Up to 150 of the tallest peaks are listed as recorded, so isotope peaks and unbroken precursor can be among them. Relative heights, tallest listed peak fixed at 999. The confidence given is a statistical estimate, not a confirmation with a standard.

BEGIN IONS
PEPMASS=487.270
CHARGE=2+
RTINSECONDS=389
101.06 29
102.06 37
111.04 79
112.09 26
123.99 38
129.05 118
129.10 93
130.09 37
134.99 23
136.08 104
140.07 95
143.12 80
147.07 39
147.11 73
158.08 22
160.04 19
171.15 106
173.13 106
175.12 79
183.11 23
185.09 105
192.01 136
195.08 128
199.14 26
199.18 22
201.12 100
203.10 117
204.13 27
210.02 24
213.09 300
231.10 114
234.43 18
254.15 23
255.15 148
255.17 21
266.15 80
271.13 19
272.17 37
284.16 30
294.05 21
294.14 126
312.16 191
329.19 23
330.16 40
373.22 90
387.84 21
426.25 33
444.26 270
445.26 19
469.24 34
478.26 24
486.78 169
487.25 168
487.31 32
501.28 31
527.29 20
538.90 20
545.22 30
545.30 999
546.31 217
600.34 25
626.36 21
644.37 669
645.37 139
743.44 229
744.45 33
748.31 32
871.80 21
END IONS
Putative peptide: ETVVTATPR [secure]
Theoretical neutral mass: 972.5240 Da | Bonds covered: 7 of 8 | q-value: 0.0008 | Residues the ladder does not order: E1-T2
Labelled peaks: 102.06 (a1), 112.09 (immonium R-17), 171.15 (internal VV-28), 173.13 (internal TV-28), 175.12 (y1), 183.11 (internal TV-18), 199.14 (internal VV), 201.12 (internal TV), 203.10 (a2), 213.09 (b2-18), 231.10 (b2), 255.15 (y2-17), 272.17 (y2), 312.16 (b3-18), 330.16 (b3), 373.22 (y3), 426.25 (y4-18), 444.26 (y4), 445.26 (y4 M+1), 478.26 (precursor-18^2), 527.29 (y5-18), 545.30 (y5), 546.31 (y5 M+1), 626.36 (y6-18), 644.37 (y6), 645.37 (y6 M+1), 743.44 (y7), 744.45 (y7 M+1)

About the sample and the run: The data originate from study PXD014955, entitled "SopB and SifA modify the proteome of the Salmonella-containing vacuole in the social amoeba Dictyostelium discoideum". Species in the dataset: Dictyostelium discoideum and Salmonella enterica subsp. enterica serovar Typhimurium str. 14028S. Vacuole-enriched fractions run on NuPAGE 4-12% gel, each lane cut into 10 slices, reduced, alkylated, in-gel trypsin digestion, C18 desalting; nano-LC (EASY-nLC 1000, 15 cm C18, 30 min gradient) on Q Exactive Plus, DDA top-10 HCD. Conditions of this sample: fraction: gel slice 5. For digestion, trypsin was used. Fragmentation: HCD.